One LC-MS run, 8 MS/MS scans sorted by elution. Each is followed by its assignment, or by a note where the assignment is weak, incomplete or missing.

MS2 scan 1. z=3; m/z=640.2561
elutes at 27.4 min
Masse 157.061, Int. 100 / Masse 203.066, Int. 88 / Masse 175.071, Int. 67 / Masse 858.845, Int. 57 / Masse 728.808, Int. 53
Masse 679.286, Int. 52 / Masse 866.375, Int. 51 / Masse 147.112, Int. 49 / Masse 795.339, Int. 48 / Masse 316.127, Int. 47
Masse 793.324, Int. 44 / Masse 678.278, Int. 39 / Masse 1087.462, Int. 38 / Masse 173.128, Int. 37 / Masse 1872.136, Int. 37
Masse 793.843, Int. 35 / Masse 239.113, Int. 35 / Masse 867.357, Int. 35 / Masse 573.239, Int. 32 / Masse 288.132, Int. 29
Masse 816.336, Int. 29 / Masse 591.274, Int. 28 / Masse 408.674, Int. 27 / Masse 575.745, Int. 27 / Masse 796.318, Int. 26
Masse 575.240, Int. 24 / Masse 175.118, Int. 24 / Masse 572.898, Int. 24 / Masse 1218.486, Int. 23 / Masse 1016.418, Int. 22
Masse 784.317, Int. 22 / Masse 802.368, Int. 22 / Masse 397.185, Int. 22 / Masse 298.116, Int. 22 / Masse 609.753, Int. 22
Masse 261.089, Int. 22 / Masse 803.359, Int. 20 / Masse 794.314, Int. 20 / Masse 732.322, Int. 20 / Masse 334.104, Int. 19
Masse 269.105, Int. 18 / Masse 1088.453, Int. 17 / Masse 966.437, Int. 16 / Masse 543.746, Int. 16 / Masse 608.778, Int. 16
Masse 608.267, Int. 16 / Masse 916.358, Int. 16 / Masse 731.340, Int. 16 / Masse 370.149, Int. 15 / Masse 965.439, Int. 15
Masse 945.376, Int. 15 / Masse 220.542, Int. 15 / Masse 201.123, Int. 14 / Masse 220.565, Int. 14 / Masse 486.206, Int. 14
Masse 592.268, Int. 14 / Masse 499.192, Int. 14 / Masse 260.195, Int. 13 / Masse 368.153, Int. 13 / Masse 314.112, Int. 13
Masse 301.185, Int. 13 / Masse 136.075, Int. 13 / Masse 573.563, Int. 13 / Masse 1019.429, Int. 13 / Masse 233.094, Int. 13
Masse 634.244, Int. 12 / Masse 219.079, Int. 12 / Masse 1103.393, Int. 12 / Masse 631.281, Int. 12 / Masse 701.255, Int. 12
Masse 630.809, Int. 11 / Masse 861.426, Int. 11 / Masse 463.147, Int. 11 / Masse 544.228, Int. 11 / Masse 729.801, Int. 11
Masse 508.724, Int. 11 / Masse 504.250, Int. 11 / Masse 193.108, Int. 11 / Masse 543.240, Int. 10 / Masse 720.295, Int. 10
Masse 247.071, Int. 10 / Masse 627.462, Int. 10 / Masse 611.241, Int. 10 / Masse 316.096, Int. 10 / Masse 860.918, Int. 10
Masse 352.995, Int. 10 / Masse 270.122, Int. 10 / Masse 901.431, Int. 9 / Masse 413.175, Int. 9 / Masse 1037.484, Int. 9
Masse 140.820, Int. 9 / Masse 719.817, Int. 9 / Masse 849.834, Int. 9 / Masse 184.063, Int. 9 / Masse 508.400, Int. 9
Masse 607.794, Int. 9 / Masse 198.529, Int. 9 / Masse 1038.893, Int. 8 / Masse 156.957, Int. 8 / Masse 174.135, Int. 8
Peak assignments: 147.112 y1, 945.376 y8, 1016.418 y9, 508.724 y9 2+, 1087.462 y10, 544.228 y10 2+, 1218.486 y11, 609.753 y11 2+, 678.278 y12 2+, 728.808 y13 2+, 793.324 y14 2+, 858.845 y15 2+, 572.898 y15 3+, 916.358 y16 2+, 611.241 y16 3+, 203.066 b2, 334.104 b3, 463.147 b4, 701.255 b6, 233.094 y2-NH3, 816.336 y7-H2O, 408.674 y7-H2O 2+, 719.817 y13-H2O 2+, 720.295 y13-NH3 2+, 784.317 y14-H2O 2+, 849.834 y15-H2O 2+, 316.096 b3-H2O, 175.071 a2, 634.244 precursor-H2O 3+, 368.153 internal ETH, 370.149 internal THM, 499.192 internal METH
Proposed sequence: SDMETHMAAE[-18.0106]H[+15.9949]CQVTCK, probability 0.40

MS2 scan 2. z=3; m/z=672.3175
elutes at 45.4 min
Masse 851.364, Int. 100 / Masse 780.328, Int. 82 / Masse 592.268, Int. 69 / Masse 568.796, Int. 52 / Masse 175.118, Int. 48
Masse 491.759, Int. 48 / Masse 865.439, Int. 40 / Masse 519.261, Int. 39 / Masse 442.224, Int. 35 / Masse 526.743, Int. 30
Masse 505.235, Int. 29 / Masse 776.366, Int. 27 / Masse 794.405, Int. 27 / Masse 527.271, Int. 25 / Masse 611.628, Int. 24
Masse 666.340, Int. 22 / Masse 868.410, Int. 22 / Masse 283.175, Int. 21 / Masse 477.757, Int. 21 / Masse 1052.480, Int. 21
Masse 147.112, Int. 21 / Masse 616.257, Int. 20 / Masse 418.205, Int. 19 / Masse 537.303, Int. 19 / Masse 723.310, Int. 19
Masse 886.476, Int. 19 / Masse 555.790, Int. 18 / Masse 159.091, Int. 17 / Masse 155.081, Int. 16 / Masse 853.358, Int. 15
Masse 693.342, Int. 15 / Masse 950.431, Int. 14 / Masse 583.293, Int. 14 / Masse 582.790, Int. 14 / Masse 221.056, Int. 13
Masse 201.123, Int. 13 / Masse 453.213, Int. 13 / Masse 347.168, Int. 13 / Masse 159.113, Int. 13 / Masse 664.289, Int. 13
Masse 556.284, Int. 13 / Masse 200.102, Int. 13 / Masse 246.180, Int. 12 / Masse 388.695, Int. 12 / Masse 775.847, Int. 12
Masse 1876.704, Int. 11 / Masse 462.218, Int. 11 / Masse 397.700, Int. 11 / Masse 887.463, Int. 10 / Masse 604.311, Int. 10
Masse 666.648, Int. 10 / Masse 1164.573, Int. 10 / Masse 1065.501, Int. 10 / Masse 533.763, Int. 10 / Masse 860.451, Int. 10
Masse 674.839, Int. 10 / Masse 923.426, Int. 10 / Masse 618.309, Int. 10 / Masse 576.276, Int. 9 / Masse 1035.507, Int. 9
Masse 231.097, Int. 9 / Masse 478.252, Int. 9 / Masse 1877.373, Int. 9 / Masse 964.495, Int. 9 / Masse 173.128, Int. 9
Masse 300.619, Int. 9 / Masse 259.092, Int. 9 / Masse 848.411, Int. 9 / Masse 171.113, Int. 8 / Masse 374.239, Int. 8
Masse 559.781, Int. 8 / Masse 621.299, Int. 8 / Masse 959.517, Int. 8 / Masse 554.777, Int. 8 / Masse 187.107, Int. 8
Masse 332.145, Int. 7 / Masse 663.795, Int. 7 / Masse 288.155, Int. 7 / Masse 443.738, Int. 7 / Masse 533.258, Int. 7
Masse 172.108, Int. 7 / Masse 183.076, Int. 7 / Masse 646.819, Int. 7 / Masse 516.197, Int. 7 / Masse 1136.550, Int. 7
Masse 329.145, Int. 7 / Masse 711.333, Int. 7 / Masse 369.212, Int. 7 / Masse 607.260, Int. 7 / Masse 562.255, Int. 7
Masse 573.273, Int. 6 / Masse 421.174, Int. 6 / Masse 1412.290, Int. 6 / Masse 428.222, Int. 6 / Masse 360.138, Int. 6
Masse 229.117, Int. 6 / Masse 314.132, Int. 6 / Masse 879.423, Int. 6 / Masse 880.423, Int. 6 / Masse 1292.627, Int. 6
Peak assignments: no ion series assigned
Proposed sequence: unassigned

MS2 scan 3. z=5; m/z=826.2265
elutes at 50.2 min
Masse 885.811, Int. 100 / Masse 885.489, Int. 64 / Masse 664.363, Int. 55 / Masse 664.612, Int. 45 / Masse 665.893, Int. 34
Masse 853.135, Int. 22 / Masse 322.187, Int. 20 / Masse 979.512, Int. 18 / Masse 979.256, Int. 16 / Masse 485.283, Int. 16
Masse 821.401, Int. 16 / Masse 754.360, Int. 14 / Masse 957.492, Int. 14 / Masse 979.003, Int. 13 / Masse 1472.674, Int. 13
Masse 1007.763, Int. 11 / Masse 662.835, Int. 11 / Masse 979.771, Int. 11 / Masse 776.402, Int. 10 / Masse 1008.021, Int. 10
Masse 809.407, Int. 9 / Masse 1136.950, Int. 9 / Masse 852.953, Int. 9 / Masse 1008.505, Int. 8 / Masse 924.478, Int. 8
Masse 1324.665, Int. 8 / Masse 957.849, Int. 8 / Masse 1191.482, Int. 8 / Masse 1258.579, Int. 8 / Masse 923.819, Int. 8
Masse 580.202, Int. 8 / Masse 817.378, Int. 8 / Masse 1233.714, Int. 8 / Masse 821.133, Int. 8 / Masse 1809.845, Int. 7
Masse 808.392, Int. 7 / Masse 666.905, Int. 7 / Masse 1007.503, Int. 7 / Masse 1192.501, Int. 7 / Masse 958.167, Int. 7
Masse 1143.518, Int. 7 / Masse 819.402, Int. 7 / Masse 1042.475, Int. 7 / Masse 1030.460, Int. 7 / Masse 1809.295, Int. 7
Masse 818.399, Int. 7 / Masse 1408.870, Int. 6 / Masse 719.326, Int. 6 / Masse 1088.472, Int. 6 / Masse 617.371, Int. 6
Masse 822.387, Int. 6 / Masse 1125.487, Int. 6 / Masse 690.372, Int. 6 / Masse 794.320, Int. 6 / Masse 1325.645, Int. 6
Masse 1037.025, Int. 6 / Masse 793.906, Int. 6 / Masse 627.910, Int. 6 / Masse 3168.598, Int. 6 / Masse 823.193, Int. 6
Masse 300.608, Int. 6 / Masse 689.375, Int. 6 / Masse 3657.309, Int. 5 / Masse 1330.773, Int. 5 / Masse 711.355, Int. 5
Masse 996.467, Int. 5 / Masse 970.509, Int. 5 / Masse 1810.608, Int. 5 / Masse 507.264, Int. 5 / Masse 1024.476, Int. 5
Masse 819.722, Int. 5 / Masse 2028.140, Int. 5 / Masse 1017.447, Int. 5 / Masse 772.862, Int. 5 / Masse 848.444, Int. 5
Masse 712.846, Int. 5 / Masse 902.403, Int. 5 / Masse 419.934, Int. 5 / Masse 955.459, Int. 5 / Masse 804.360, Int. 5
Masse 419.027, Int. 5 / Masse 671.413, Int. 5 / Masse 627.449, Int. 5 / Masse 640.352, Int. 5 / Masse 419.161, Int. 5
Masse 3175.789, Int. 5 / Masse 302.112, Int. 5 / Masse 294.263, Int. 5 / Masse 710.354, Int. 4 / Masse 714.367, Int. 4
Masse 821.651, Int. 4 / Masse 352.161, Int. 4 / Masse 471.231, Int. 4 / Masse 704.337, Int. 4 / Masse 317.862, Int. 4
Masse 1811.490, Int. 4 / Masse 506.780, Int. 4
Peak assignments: 671.413 y6, 1233.714 y12, 617.371 y12 2+, 1330.773 y13, 665.893 y13 2+, 853.135 y24 3+, 885.489 y25 3+, 923.819 y26 3+, 957.492 y27 3+, 719.326 b7, 1042.475 b10, 1143.518 b11, 1472.674 b14, 1024.476 b10-H2O, 1125.487 b11-H2O
Proposed sequence: VDSDSSKPPETLTDPPGVCQEKVEEKPPPAPSIATKPVR as its M+1 isotope, probability 0.90
Share of listed intensity explained: 22%
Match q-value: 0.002

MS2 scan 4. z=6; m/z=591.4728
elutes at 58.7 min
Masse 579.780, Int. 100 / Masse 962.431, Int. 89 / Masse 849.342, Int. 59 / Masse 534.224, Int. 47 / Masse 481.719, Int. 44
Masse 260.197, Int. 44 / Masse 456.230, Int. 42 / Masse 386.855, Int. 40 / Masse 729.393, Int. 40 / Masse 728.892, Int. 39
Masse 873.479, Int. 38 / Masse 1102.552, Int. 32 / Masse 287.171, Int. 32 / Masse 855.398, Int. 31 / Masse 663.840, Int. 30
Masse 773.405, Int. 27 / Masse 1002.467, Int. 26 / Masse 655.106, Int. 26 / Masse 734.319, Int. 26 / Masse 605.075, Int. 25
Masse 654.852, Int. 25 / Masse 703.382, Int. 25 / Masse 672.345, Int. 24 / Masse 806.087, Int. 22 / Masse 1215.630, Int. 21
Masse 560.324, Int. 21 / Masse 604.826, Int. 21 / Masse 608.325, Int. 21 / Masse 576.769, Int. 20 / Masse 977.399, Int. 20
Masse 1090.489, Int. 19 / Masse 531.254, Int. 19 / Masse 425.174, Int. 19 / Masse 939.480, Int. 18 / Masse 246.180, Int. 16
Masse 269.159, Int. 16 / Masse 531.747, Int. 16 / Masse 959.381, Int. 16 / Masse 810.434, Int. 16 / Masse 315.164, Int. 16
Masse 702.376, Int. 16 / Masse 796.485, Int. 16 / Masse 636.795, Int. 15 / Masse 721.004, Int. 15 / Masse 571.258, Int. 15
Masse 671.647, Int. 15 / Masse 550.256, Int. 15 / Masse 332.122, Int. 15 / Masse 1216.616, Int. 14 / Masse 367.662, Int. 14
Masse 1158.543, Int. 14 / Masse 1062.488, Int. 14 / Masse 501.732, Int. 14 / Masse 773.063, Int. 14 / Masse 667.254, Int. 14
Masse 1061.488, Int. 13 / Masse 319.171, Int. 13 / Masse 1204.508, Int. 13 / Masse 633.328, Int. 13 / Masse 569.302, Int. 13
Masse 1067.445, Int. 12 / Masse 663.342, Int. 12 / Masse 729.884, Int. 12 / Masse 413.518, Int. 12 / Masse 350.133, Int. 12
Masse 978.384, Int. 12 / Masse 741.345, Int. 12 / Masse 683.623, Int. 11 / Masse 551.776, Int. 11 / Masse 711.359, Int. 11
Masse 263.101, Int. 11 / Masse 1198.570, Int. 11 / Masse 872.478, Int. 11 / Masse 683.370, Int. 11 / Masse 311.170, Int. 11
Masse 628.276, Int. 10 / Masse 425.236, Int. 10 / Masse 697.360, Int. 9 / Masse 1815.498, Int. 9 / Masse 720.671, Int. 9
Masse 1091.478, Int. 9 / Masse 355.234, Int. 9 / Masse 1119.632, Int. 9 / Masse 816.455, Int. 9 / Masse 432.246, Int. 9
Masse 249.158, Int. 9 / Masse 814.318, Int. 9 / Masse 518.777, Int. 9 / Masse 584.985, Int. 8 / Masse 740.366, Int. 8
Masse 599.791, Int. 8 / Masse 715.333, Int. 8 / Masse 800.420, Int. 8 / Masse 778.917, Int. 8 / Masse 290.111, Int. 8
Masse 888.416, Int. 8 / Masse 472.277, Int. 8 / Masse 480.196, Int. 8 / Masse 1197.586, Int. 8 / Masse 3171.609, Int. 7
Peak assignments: 246.180 y2, 472.277 y4, 796.485 y7, 1119.632 y10, 560.324 y10 2+, 773.063 y21 3+, 806.087 y22 3+, 667.254 b6, 814.318 b7, 534.224 b5-H2O
Proposed sequence: TTDFSDFLSIVGCTKGRHNSEKPPEPVKPEVK as its M+1 isotope, probability 0.90
Share of listed intensity explained: 9%
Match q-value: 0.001

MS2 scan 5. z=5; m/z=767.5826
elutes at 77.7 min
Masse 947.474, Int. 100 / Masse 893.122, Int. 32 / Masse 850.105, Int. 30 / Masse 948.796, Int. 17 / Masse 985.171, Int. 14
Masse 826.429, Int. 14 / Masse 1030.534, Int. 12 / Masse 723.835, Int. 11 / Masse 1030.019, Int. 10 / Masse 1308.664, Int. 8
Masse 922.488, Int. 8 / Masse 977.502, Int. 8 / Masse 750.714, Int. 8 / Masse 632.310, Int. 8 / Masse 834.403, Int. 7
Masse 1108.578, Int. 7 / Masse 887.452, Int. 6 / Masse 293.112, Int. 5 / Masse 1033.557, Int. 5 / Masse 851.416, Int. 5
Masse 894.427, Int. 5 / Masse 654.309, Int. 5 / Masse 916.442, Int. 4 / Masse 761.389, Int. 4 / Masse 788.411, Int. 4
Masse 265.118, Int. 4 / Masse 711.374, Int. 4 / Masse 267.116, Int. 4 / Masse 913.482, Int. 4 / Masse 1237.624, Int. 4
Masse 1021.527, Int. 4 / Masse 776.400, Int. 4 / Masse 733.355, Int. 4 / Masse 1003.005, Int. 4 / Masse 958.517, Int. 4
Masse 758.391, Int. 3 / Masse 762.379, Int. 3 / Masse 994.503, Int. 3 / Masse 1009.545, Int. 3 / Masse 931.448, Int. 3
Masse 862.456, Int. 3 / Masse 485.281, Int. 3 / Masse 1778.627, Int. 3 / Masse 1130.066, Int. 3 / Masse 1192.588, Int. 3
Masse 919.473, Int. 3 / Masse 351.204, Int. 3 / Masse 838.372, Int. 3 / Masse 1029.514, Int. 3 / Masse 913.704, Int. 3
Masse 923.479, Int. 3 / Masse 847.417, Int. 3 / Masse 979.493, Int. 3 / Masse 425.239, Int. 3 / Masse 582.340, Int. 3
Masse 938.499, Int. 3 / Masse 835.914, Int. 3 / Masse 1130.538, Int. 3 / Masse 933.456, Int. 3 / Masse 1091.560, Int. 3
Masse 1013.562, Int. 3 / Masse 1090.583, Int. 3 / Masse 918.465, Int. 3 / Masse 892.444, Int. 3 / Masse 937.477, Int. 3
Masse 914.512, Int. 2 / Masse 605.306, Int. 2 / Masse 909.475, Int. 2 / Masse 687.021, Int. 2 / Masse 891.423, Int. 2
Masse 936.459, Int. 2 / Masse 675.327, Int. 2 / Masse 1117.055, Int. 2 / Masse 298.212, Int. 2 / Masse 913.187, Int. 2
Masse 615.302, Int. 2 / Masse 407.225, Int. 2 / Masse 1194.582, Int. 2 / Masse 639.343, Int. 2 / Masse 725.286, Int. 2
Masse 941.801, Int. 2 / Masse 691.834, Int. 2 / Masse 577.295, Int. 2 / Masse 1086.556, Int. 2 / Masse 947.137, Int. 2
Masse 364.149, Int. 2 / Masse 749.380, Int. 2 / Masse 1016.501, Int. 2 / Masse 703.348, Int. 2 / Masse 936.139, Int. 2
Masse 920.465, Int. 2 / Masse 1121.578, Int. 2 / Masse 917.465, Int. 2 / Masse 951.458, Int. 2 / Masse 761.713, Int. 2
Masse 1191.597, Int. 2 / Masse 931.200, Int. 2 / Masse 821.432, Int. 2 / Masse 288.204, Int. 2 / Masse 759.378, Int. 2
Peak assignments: 615.302 y5, 762.379 y6, 891.423 y7, 723.835 y12 2+, 1030.019 b17 2+, 687.021 b17 3+, 1086.556 b18 2+, 1130.066 b19 2+, 862.456 b22 3+, 691.834 y12-CH4SO 2+, 577.295 b10-H2O 2+, 826.429 b14-H2O 2+, 1021.527 b17-NH3 2+, 1121.578 b19-NH3 2+
Proposed sequence: LADIIHHWNANRLDLFEISQPTEDLEFHGVM[+15.9949]R as its M+1 isotope, probability 0.55

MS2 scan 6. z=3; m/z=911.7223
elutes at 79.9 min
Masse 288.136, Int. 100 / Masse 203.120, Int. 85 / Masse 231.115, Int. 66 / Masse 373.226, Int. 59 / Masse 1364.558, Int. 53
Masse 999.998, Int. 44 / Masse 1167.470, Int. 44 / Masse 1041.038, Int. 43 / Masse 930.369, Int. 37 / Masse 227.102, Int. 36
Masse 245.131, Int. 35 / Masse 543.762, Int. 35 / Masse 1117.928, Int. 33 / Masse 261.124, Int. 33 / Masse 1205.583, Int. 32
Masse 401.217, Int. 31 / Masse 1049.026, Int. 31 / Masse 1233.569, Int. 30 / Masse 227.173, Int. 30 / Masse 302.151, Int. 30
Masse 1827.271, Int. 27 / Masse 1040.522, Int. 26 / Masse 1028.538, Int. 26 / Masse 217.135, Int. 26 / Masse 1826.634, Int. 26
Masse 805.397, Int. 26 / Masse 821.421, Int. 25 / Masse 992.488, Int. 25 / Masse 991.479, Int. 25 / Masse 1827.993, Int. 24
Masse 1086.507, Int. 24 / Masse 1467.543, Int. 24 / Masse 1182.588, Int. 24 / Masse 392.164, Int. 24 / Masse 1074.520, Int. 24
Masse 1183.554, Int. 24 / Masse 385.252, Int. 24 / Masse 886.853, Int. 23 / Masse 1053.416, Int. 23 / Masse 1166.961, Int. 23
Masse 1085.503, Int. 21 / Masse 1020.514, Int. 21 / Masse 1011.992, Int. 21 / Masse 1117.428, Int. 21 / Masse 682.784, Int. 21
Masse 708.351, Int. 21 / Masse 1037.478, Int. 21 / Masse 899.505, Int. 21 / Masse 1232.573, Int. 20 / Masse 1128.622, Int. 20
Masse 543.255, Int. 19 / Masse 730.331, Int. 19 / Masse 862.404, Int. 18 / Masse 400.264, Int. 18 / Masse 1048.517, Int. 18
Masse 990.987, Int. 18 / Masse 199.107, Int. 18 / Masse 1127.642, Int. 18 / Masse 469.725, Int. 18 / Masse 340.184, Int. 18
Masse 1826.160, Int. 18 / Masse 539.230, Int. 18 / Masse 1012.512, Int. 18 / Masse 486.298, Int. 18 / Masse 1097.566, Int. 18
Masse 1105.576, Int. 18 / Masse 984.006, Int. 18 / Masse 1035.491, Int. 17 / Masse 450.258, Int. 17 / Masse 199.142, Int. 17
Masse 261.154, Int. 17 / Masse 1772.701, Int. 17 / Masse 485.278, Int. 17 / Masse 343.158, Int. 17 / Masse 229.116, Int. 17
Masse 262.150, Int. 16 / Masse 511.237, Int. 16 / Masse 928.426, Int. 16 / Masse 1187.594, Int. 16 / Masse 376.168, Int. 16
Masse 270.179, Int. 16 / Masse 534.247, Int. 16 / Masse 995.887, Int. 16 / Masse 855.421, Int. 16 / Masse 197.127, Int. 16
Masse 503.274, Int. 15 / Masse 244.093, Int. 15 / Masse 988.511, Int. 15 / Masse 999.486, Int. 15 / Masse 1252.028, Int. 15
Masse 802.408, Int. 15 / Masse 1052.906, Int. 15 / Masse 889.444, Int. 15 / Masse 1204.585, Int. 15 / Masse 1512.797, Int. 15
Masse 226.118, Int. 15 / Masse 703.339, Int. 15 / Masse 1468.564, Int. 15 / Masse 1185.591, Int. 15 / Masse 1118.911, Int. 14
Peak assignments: 262.150 y2, 928.426 y8, 995.887 y18 2+, 1052.906 y19 2+, 1117.428 y20 2+, 1166.961 y21 2+, 1252.028 y23 2+, 231.115 b2, 288.136 b3, 401.217 b4, 203.120 a2, 373.226 a4, 1053.416 y19 2+ isotope, 1117.928 y20 2+ isotope, 1167.470 y21 2+ isotope
Proposed sequence: VMGIVENM[+15.9949]SGFT[-18.0106]CPHCTECTSVFSR, probability 0.10 / VMGIVENM[+15.9949]SGFTCPHCT[-18.0106]ECTSVFSR, probability 0.10 / VMGIVENM[+15.9949]S[-18.0106]GFTCPHCTECTSVFSR, probability 0.10

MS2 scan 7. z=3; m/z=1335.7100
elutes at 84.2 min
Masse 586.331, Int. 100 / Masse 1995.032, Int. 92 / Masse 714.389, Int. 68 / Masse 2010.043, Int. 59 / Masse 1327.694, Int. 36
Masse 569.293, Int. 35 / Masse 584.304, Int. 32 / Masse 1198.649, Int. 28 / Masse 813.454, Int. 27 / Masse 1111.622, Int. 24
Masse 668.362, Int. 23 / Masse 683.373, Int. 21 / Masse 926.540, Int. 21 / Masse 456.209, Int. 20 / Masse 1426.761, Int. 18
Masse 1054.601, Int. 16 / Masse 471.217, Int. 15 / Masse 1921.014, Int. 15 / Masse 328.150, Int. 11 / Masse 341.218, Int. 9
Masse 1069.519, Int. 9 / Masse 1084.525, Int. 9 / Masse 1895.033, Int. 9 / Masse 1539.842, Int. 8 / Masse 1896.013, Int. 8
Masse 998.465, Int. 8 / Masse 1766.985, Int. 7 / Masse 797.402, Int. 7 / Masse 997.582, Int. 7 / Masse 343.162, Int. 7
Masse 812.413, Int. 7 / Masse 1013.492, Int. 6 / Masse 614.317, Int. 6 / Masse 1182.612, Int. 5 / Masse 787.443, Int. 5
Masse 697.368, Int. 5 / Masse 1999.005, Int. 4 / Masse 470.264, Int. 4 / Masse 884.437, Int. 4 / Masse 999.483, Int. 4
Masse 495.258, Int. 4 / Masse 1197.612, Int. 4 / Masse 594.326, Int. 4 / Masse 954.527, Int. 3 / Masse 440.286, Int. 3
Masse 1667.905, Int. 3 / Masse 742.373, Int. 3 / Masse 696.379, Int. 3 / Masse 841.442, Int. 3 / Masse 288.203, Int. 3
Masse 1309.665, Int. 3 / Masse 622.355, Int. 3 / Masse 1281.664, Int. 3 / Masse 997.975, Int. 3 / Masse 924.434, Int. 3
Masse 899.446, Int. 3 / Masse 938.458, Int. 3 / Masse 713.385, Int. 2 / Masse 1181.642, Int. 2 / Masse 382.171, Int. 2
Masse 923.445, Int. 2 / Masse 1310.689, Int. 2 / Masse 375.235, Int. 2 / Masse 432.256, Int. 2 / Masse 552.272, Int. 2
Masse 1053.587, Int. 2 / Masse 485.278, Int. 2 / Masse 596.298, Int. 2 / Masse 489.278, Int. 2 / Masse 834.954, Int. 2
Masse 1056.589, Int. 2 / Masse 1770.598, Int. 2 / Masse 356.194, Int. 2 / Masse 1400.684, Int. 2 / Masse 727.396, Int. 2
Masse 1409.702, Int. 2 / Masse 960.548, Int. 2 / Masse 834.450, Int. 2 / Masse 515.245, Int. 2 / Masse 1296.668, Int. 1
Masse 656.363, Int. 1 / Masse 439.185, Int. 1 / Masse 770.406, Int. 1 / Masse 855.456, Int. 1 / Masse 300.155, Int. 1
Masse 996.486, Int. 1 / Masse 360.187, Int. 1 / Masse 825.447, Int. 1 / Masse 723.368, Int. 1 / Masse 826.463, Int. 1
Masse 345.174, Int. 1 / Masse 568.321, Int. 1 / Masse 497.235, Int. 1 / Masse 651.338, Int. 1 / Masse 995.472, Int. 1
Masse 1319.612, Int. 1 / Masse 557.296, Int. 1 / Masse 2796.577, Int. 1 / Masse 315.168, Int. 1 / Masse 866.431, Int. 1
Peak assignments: 288.203 y2, 375.235 y3, 432.256 y4, 489.278 y5, 586.331 y6, 714.389 y7, 997.582 y10, 1054.601 y11, 1111.622 y12, 568.321 y6-H2O, 696.379 y7-H2O, 697.368 y7-NH3, 1995.032 y20-H2O, 315.168 internal GGSL, 341.218 internal VQL, 440.286 internal VQLV, 470.264 internal EVQL
Proposed sequence: EFWLSWVFLVAISKGVQCEVQLVETGGGLIQPGGSLR as its M+2 isotope, probability 0.85
Share of listed intensity explained: 37%
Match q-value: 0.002

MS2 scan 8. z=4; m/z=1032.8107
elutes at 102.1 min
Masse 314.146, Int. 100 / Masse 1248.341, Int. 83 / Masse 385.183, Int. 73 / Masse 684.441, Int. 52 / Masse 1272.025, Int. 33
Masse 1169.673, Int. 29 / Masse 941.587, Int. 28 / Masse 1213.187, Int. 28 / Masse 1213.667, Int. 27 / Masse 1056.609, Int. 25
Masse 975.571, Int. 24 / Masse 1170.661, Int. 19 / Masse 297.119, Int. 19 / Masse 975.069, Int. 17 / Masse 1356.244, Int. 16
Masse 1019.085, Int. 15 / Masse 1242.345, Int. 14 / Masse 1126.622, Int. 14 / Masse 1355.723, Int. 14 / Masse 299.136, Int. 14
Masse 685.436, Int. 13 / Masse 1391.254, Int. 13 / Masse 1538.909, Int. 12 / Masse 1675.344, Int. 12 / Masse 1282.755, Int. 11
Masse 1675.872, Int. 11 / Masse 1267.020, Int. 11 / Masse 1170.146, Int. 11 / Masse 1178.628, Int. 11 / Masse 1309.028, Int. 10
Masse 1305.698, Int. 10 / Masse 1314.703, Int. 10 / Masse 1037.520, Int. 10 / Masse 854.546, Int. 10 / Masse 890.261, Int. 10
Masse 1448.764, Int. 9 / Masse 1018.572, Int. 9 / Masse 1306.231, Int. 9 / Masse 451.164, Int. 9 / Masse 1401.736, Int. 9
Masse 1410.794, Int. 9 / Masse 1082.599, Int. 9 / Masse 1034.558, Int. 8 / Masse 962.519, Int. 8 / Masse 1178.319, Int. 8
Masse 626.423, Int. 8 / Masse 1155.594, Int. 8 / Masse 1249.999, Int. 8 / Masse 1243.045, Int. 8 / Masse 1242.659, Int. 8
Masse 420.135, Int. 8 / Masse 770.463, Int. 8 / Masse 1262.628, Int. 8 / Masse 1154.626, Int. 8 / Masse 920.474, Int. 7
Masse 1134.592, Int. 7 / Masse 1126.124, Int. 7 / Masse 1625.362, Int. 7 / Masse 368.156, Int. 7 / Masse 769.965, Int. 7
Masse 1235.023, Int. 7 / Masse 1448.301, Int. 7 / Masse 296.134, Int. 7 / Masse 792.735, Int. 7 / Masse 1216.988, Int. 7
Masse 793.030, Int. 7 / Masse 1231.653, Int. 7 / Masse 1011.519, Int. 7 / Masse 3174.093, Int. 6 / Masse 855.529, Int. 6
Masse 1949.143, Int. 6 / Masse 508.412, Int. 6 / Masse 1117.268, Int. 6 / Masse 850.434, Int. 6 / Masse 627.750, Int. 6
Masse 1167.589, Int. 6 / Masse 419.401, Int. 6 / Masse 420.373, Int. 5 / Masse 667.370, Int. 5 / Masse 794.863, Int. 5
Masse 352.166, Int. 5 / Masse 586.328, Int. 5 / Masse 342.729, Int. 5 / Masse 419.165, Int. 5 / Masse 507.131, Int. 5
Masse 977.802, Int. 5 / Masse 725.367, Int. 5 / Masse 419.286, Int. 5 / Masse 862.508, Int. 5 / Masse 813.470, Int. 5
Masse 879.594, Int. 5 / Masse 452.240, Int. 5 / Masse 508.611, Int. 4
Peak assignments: 684.441 y6, 342.729 y6 2+, 854.546 y8, 941.587 y9, 1056.609 y10, 1169.673 y11, 1282.755 y12, 770.463 y14 2+, 862.508 y16 2+, 975.571 y18 2+, 1019.085 y19 2+, 1126.622 y21 2+, 1170.146 y22 2+, 1213.667 y23 2+, 1305.698 y25 2+, 1356.244 y26 2+, 1448.301 y28 2+, 1117.268 y32 3+, 1178.628 y34 3+, 314.146 b3, 385.183 b4, 296.134 b3-H2O, 297.119 b3-NH3, 368.156 b4-NH3, 1037.520 b21-H2O 2+
Proposed sequence: NAQAPLALTESHLATLASSSQSPEAIKQ[+0.9840]LLDSGLPSLLVR, probability 0.30 / NAQAPLALTESHLATLASSSQ[+0.9840]SPEAIKQLLDSGLPSLLVR, probability 0.30

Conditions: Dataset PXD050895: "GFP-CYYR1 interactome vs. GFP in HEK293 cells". Organism(s): Homo sapiens. Conditions of this sample: strain: HEK293; material: cell lysate; extract: GFP-Trap affinity pull-down. The protein sample was treated with trypsin for digestion. Which instrument and fragmentation? Q Exactive HF-X and HCD.